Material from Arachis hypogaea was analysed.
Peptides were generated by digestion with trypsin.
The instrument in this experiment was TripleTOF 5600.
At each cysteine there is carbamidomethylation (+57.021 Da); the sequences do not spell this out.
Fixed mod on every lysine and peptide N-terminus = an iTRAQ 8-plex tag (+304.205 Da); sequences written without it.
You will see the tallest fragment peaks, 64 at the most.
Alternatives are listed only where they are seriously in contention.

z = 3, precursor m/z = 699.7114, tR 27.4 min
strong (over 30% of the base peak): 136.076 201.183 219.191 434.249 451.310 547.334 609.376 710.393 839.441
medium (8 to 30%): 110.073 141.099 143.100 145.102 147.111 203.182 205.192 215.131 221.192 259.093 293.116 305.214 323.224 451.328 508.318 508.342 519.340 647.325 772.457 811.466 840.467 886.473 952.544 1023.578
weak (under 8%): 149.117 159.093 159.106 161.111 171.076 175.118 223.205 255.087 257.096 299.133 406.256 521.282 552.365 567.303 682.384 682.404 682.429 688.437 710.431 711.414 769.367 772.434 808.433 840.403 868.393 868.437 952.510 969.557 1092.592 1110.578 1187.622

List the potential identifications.
ELYEIASTNYTGK
Est. probability: 0.99
Other contenders: nothing close

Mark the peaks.
136.08 = imm(Y); 406.26 = a1; 434.25 = b1; 451.31 = y1; 508.34 = y2; 519.34 = a2; 547.33 = b2; 609.38 = y3; 682.40 = a3; 710.39 = b3; 772.46 = y4; 839.44 = b4; 886.47 = y5; 952.54 = b5; 1023.58 = b6; 1092.59 = b7-18; 1110.58 = b7